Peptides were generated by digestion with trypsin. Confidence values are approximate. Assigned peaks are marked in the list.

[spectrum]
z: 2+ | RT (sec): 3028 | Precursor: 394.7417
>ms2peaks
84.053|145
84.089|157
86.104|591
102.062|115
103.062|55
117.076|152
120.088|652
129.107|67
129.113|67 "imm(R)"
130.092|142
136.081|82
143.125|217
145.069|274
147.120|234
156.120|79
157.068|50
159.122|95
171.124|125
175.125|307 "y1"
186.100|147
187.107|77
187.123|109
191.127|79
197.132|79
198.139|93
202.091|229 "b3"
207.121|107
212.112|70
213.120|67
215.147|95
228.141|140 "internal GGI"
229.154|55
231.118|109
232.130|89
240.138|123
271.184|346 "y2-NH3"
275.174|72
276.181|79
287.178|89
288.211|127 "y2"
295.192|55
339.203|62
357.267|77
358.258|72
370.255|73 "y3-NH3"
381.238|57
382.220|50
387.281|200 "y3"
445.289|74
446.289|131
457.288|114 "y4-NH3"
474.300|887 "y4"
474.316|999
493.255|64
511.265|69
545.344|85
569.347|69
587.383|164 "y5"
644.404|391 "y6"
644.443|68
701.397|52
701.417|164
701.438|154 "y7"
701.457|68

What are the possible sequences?
SGGISVLR (very high, 99%)

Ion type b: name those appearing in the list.
b3.

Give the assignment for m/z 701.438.
m/z: 701.438 | Ion: y7 | Description: the last 7 residues (GGISVLR), charge 1+